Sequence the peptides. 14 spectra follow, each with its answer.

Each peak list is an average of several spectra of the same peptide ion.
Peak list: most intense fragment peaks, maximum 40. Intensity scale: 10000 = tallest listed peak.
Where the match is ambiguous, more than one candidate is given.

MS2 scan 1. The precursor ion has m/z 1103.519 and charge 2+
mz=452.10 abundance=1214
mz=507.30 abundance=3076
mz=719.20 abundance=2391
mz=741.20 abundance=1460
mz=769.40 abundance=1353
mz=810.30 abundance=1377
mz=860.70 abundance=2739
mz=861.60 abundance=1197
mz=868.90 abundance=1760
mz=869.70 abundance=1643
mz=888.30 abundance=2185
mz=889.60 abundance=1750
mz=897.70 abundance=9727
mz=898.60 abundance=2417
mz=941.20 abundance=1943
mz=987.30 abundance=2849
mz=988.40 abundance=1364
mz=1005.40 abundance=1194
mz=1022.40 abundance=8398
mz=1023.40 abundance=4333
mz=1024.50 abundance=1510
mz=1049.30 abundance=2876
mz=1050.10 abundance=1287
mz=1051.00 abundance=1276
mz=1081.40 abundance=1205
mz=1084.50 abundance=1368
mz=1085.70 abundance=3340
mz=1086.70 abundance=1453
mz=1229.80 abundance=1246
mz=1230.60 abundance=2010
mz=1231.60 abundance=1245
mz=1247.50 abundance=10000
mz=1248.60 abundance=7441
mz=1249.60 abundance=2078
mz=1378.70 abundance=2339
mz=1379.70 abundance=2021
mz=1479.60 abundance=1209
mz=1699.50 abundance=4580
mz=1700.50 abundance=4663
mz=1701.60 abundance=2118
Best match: Q(pyro)ATEGPC(cam)TMPKPGVFDFVNK 90%
PTMs: cyclisation to pyroglutamate on Q1 and carbamidomethylation on C7
Organism: Rattus norvegicus
Peaks accounted for: 1247.50 [y11]; 897.70 [y16^2+]; 1022.40 [y9]; 1248.60 [y11 iso1]; 1700.50 [b16 iso1]; 1699.50 [b16]; 1023.40 [y9 iso1]; 507.30 [y4]; 1378.70 [y12]; 1379.70 [y12 iso1]; 1230.60 [y11-NH3]; 941.20 [b9-H2O]; 868.90 [y15^2+]; 810.30 [b8-H2O]; 769.40 [y6]; 1231.60 [y11-NH3 iso1]; 452.10 [b5-H2O]; 1479.60 [y13]; 1005.40 [y9-NH3]

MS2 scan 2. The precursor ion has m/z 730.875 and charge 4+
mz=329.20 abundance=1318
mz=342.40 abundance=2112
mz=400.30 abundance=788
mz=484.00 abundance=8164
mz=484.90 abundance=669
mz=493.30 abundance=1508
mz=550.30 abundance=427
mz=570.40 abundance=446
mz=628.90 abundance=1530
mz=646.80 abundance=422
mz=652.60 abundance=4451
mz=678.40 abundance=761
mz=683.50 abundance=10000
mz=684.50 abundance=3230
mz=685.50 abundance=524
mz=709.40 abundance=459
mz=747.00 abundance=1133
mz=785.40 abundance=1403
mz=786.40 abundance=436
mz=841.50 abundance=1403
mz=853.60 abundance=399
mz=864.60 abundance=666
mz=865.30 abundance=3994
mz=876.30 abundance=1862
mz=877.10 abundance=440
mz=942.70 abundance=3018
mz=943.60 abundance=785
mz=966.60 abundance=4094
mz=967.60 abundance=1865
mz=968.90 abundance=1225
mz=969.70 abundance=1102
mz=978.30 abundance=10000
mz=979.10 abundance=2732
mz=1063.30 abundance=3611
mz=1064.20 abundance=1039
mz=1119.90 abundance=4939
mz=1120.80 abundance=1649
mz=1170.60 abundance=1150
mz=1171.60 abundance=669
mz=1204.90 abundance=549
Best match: VLNTVMTRAQSQLVAVGDAVALCSSGACR 90%
PTMs: none
Peaks accounted for: 683.50 [y7]; 978.30 [b19^2+]; 484.00 [y10^2+]; 1119.90 [b22^2+]; 966.60 [y10]; 1063.30 [b21^2+]; 684.50 [y7 iso1]; 942.70 [b18^2+]; 342.40 [y7^2+]; 967.60 [y10 iso1]; 876.30 [b17-H2O^2+]; 493.30 [y5]; 400.30 [a4]

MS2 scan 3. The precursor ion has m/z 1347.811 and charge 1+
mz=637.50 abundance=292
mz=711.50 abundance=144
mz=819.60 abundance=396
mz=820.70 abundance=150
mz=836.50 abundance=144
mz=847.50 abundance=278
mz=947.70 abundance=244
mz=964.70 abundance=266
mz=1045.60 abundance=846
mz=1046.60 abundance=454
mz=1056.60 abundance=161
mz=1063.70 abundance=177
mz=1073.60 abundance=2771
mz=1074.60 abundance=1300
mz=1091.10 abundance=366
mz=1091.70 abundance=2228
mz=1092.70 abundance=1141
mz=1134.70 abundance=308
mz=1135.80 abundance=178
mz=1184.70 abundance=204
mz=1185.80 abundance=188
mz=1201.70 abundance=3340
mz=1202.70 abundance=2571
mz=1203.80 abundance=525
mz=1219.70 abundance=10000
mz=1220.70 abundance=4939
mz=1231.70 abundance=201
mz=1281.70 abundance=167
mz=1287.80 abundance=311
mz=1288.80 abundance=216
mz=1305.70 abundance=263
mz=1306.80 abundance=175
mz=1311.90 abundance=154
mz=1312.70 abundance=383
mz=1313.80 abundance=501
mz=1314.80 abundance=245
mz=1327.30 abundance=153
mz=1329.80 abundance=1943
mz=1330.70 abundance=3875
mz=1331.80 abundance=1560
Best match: VNAVPRPIPEKK 99%
PTMs: none
Peaks accounted for: 1330.70 [p-NH3]; 1201.70 [b11]; 1073.60 [b10]; 1202.70 [b11 iso1]; 1329.80 [p-H2O]; 1074.60 [b10 iso1]; 1045.60 [a10 or y9-H2O]; 1134.70 [y10]; 847.50 [b8]; 1135.80 [y10 iso1]

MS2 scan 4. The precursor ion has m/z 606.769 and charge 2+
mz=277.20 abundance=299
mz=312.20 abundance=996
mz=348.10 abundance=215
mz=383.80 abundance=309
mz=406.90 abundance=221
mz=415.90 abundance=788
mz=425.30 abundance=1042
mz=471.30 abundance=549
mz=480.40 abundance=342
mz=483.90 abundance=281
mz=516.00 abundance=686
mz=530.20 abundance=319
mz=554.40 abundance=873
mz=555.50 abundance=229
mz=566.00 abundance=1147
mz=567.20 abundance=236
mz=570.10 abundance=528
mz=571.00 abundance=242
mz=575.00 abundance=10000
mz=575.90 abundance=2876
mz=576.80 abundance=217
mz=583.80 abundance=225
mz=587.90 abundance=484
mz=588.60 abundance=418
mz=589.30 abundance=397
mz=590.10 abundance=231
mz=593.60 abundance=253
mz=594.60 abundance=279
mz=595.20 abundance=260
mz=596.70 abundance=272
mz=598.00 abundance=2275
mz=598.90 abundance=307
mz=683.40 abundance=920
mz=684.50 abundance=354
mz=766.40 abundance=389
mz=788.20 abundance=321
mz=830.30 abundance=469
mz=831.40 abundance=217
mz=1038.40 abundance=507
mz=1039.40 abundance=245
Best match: Q(pyro)AAEM(ox)EELHR 99%
PTMs: cyclisation to pyroglutamate on Q1 and oxidation on M5
Peaks accounted for: 598.00 [p-H2O^2+]; 425.30 [y3]; 312.20 [y2]; 683.40 [y5]; 554.40 [y4]; 415.90 [y6^2+]; 1038.40 [b9]; 830.30 [y6]; 684.50 [y5 iso1]; 480.40 [y7^2+]; 788.20 [b7]; 530.20 [b5]; 1039.40 [b9 iso1]; 555.50 [y4 iso1]; 831.40 [y6 iso1]

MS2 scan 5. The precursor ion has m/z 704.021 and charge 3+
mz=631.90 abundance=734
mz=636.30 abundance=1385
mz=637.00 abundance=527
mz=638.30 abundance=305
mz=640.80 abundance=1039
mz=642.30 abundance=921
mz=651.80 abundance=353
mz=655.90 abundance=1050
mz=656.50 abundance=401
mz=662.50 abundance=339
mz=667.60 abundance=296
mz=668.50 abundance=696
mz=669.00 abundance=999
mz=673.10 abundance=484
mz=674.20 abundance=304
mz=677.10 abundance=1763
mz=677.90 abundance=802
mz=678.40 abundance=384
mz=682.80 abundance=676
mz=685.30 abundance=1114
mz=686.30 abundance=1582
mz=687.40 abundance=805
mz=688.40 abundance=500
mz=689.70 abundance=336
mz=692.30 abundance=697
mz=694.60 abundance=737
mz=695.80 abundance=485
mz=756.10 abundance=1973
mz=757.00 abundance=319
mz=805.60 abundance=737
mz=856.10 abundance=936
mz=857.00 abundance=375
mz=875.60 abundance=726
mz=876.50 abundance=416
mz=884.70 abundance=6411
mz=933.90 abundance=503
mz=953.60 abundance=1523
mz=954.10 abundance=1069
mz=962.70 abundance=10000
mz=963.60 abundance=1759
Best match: SVGVGTVLSGSSDFDKPC(cam)AVK 90%
PTMs: carbamidomethylation on C18
Peaks accounted for: 962.70 [y19^2+]; 884.70 [y17^2+]; 756.10 [y14^2+]; 685.30 [y6-NH3 or a8]; 655.90 [y12^2+]; 856.10 [y16^2+]; 642.30 [y19^3+]

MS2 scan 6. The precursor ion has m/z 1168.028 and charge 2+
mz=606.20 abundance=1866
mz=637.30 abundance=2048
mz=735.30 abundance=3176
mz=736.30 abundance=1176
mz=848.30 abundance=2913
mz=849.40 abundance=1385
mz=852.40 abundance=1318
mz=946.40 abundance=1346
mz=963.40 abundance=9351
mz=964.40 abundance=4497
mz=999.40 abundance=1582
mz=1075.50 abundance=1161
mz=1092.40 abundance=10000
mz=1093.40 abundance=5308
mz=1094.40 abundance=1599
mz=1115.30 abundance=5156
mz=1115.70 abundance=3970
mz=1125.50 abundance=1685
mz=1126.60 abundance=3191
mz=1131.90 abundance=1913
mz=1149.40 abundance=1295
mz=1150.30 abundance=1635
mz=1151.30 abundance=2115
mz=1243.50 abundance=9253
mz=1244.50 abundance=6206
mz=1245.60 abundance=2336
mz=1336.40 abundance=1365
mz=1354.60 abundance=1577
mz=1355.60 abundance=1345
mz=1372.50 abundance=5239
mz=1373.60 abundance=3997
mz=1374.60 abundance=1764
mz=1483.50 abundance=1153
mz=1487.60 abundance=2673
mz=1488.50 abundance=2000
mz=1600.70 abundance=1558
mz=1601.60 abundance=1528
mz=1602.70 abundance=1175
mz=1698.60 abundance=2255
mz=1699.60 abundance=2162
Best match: Q(pyro)WGHNELDEPFFTNPVMYK 90%
PTMs: cyclisation to pyroglutamate on Q1
Organism: Rattus norvegicus
Peaks accounted for: 1092.40 [b9]; 963.40 [b8]; 1243.50 [y10]; 1244.50 [y10 iso1]; 1093.40 [b9 iso1]; 1372.50 [y11]; 964.40 [b8 iso1]; 1373.60 [y11 iso1]; 735.30 [b6]; 848.30 [b7]; 1487.60 [y12]; 1698.60 [b14]; 1699.60 [b14 iso1]; 637.30 [y5]; 1488.50 [y12 iso1]; 606.20 [b5]; 999.40 [y8]; 1354.60 [y11-H2O]; 1600.70 [y13]; 1601.60 [y13 iso1]; 849.40 [b7 iso1]; 1336.40 [b11]; 946.40 [b8-NH3]; 852.40 [y7]; 736.30 [b6 iso1]; 1483.50 [b12]

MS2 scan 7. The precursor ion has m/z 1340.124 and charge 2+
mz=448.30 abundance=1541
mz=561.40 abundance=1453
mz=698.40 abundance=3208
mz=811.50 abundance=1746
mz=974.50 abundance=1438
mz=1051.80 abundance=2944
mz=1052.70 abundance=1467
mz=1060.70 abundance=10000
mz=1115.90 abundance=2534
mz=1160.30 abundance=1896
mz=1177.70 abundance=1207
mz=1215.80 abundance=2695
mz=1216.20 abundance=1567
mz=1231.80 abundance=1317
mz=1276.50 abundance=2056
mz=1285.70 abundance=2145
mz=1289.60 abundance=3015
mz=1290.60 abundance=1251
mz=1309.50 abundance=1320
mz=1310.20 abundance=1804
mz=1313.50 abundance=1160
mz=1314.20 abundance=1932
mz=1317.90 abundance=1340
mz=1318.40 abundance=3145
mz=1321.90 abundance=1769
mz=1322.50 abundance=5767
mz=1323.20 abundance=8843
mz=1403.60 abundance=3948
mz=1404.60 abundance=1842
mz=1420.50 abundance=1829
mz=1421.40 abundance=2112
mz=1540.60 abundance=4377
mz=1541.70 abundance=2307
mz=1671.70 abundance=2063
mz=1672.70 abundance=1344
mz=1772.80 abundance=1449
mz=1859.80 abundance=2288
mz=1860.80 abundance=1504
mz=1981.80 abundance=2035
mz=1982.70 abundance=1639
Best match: TMQAQPYSTMHNSNNYLHLSVSR 99%
PTMs: none
Organism: Rattus norvegicus
Peaks accounted for: 1060.70 [y18^2+]; 1540.60 [y13]; 1403.60 [y12]; 698.40 [y6]; 1289.60 [y11]; 1541.70 [y13 iso1]; 1859.80 [y16]; 1671.70 [y14]; 1276.50 [b11]; 1981.80 [b17]; 1160.30 [y20^2+ or b20^2+]; 1404.60 [y12 iso1]; 811.50 [y7]; 1982.70 [b17 iso1]; 448.30 [y4]; 1860.80 [y16 iso1]; 561.40 [y5]; 1772.80 [y15]; 974.50 [y8]; 1672.70 [y14 iso1]; 1290.60 [y11 iso1]

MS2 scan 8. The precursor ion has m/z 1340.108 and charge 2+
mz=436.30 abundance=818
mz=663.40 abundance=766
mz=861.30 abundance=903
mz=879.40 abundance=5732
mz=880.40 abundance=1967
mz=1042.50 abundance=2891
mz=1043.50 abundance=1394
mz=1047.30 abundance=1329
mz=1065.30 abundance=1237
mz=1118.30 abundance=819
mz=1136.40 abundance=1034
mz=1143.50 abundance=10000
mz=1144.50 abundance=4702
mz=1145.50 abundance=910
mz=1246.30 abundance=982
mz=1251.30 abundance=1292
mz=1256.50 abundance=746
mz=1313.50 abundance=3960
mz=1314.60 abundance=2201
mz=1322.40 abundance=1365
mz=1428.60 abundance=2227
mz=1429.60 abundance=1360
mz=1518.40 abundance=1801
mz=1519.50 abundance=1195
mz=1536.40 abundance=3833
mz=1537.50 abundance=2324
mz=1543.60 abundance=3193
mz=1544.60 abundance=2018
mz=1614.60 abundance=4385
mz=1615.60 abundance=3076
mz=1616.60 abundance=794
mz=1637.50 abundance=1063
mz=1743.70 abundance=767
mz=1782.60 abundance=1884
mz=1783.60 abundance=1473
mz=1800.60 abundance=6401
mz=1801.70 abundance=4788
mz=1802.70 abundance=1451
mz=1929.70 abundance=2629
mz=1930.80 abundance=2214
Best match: TSWDFIEGEADDGITYSENIAAFK 99%
PTMs: none
Organism: Rattus norvegicus
Peaks accounted for: 1143.50 [y10]; 1800.60 [y17 or b16]; 879.40 [y8 or b7]; 1144.50 [y10 iso1]; 1614.60 [y15]; 1313.50 [y12]; 1536.40 [b14]; 1543.60 [y14]; 1615.60 [y15 iso1]; 1042.50 [y9]; 1929.70 [y18]; 1537.50 [b14 iso1]; 1428.60 [y13]; 1930.80 [y18 iso1]; 1314.60 [y12 iso1]; 1544.60 [y14 iso1]; 1782.60 [b16-H2O or y17-H2O]; 1518.40 [b14-H2O]; 1043.50 [y9 iso1]; 1429.60 [y13 iso1]; 1047.30 [b9-H2O]; 1251.30 [b11]; 1065.30 [b9]; 1519.50 [b14-H2O iso1]; 1637.50 [b15]; 1136.40 [b10]; 1246.30 [y22^2+]; 861.30 [b7-H2O or y8-H2O]; 1118.30 [b10-H2O]; 436.30 [y4]; 1743.70 [y16]; 663.40 [y6]; 1256.50 [y11]

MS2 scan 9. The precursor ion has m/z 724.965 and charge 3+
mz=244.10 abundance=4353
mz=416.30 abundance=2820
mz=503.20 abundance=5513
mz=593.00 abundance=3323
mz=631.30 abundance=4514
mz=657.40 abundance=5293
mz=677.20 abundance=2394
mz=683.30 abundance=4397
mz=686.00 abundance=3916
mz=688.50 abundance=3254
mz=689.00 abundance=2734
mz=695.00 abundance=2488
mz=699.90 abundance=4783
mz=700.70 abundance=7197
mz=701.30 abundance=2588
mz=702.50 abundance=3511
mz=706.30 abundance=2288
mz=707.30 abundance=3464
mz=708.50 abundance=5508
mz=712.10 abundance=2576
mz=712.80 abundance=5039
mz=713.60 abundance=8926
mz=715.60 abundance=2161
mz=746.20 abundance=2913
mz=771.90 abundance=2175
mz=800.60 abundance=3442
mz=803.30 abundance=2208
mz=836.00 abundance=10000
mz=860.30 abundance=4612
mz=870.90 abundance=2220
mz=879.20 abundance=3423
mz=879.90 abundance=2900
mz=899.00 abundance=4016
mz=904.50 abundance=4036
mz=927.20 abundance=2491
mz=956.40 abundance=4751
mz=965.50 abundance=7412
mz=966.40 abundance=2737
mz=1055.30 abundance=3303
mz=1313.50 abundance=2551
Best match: Q(pyro)KANEEDEQEEGGDGASGDPK 99%
PTMs: cyclisation to pyroglutamate on Q1
Organism: Rattus norvegicus
Peaks accounted for: 836.00 [b16^2+]; 965.50 [b19^2+]; 503.20 [y5]; 657.40 [b11^2+]; 860.30 [y10]; 631.30 [y7]; 683.30 [b6]; 244.10 [y2]; 899.00 [b18-H2O^2+]; 686.00 [b12^2+]; 800.60 [b15^2+]; 879.20 [b17^2+]; 593.00 [b10^2+]; 1055.30 [b9]; 688.50 [y14^2+]; 746.20 [y8]; 416.30 [y4]; 1313.50 [b11]; 927.20 [b8]; 677.20 [b12-NH3^2+ or b12-H2O^2+]; 803.30 [y9]; 771.90 [b14^2+]

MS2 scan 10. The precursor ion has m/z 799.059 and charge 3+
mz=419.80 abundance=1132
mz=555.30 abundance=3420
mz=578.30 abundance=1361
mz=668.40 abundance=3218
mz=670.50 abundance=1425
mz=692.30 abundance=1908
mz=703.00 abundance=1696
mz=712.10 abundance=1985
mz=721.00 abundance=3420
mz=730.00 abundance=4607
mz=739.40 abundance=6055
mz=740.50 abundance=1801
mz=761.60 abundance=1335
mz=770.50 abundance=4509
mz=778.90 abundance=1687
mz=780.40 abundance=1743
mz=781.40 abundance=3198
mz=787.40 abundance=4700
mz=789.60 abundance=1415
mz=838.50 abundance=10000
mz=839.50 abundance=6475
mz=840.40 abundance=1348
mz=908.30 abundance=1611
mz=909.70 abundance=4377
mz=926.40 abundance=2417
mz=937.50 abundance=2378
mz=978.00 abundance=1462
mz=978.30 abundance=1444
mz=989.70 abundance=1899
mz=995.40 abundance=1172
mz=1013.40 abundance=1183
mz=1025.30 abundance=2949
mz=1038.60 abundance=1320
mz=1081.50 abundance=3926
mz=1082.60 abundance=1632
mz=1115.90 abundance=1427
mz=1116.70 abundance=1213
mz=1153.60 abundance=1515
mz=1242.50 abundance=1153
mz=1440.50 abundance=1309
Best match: Q(pyro)QNSHGGFSSTQDTVVALHALSK 99%
PTMs: cyclisation to pyroglutamate on Q1
Organism: Rattus norvegicus
Peaks accounted for: 838.50 [y8]; 839.50 [y8 iso1]; 739.40 [y7]; 730.00 [b14^2+]; 909.70 [y18^2+]; 1081.50 [b21^2+]; 555.30 [y5]; 668.40 [y6]; 1025.30 [b20^2+]; 926.40 [b9]; 937.50 [y9]; 692.30 [b7]; 989.70 [b19^2+]; 740.50 [y7 iso1]; 778.90 [y15^2+]; 908.30 [b9-H2O]; 1153.60 [y11]; 978.00 [y19^2+]; 670.50 [b13-H2O^2+]; 578.30 [b5]; 1038.60 [y10]; 1013.40 [b10]; 995.40 [b10-H2O]; 1242.50 [b12]; 419.80 [y8^2+]

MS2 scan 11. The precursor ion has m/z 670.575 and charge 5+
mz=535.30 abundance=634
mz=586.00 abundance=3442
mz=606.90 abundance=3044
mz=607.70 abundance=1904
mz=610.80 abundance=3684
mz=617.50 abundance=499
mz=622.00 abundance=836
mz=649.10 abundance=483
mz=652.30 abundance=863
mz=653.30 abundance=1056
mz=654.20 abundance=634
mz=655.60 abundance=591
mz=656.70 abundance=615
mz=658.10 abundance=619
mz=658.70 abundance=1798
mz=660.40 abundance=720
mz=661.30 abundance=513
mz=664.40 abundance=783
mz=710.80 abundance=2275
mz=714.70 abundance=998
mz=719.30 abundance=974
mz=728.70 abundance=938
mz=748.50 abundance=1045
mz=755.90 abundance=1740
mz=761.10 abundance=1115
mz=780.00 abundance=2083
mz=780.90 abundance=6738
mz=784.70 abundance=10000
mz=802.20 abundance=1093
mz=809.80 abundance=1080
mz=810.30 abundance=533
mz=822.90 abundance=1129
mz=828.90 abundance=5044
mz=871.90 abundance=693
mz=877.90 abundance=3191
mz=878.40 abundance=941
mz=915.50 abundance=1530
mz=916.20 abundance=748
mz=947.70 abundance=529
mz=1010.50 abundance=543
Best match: SKDFQLFGSPLGKDLLFKDSAFGLLRVPPR 90%
PTMs: none
Organism: Rattus norvegicus
Peaks accounted for: 780.90 [y21^3+]; 828.90 [y23^3+]; 610.80 [b11^2+ or y16^3+]; 877.90 [y24^3+]; 606.90 [y11^2+]; 710.80 [y19^3+]; 915.50 [y16^2+ or y25^3+]; 761.10 [b14^2+]; 802.20 [y14^2+]; 809.80 [y22^3+]; 748.50 [y20^3+]; 719.30 [b6]; 728.70 [y13^2+]; 664.40 [y12^2+]; 1010.50 [b9]; 947.70 [b17^2+]

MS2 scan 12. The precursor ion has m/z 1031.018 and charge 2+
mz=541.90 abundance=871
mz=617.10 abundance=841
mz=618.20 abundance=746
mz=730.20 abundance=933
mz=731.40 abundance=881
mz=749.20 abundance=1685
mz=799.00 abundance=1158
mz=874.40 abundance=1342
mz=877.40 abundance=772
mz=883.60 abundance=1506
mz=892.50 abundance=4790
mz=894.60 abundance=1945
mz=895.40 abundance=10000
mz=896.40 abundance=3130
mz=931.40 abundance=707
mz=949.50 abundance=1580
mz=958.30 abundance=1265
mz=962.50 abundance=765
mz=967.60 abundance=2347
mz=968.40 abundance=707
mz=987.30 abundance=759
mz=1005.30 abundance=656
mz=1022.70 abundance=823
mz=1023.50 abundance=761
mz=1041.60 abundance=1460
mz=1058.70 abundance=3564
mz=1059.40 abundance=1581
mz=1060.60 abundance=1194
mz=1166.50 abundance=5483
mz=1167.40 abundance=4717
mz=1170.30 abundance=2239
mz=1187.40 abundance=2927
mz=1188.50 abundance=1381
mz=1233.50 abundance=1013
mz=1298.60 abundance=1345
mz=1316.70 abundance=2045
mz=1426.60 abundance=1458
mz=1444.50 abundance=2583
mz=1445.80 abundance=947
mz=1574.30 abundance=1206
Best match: WSTLEEKEYPGAHTATIK 90%
PTMs: none
Organism: Rattus norvegicus
Peaks accounted for: 895.40 [y9]; 1166.50 [b9]; 892.50 [b16-H2O^2+]; 1167.40 [b9 iso1]; 1058.70 [y10]; 896.40 [y9 iso1]; 1187.40 [y11]; 1444.50 [y13]; 894.60 [y16^2+]; 1041.60 [y10-NH3]; 1426.60 [y13-H2O]; 1188.50 [y11 iso1]; 1298.60 [y12-NH3]; 874.40 [b7]; 617.10 [b5]; 877.40 [y9-H2O]

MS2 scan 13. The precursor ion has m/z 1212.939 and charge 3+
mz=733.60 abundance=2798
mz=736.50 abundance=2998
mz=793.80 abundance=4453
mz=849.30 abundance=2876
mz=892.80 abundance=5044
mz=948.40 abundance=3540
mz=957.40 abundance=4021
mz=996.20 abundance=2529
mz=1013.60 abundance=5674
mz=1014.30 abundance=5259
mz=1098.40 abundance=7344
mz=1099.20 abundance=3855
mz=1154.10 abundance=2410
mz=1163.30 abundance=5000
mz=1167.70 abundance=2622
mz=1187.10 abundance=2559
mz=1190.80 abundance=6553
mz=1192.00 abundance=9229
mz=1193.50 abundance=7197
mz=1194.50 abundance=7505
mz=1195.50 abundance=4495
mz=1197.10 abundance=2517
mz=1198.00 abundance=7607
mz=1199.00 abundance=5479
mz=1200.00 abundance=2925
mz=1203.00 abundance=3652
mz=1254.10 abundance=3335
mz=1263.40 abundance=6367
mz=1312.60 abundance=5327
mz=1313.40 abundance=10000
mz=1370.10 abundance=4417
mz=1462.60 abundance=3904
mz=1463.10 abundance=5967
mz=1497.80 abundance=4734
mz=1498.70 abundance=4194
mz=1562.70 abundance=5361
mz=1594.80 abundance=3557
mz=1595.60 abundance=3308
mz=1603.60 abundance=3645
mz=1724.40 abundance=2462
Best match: SLEALEAWIVEAEGILQAQDPTHSSDLSTIQER 90%
PTMs: none
Peaks accounted for: 1098.40 [y20^2+]; 1263.40 [y23^2+]; 1013.60 [y18^2+ or b9]; 1562.70 [y28^2+]; 1312.60 [b12 or y24^2+]; 892.80 [y16^2+]; 1163.30 [y21^2+]; 1497.80 [y27^2+]; 957.40 [y17^2+]; 1462.60 [y26^2+]; 1603.60 [b30^2+]; 733.60 [y6]; 1154.10 [y21-H2O^2+]

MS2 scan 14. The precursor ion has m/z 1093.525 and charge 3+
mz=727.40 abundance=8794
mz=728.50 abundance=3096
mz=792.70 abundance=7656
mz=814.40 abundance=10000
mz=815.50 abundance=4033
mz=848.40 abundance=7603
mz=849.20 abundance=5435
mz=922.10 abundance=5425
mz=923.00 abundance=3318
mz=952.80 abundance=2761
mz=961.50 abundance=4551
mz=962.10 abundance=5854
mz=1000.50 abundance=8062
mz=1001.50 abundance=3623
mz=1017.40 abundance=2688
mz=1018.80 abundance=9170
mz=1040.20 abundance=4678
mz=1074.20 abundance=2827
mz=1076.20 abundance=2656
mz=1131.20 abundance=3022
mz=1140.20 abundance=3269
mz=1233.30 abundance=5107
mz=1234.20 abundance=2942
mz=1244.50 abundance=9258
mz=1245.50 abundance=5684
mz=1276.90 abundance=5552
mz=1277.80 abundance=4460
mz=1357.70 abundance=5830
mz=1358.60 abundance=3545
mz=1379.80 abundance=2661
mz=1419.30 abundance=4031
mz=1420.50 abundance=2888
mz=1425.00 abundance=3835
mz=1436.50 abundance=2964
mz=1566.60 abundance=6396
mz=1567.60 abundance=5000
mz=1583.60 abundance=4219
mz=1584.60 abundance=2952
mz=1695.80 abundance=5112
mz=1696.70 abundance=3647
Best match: QFRPPMGGYC(cam)LEFPAGLIEDGESPEAAALR 90%
PTMs: carbamidomethylation on C10
Organism: Rattus norvegicus
Peaks accounted for: 814.40 [y8 or b7]; 1244.50 [y12]; 727.40 [y7]; 1000.50 [y10]; 848.40 [y17^2+]; 1357.70 [y13]; 1245.50 [y12 iso1]; 1276.90 [b23^2+]; 922.10 [y18^2+]; 1695.80 [y17]; 1233.30 [y23^2+ or b22^2+]; 961.50 [b17^2+]; 1583.60 [b13]; 1425.00 [b26^2+]; 1696.70 [y17 iso1]; 1001.50 [y10 iso1]; 1358.60 [y13 iso1]; 1140.20 [b20^2+]; 728.50 [y7 iso1]; 1436.50 [b12]; 1584.60 [b13 iso1]; 1074.20 [b19-NH3^2+]; 952.80 [b17-H2O^2+ or b17-NH3^2+]; 1017.40 [b9-NH3]

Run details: The sample is from Rattus norvegicus. Fragmentation method: CID. The fragment scans are low resolution (about ±0.5 m/z).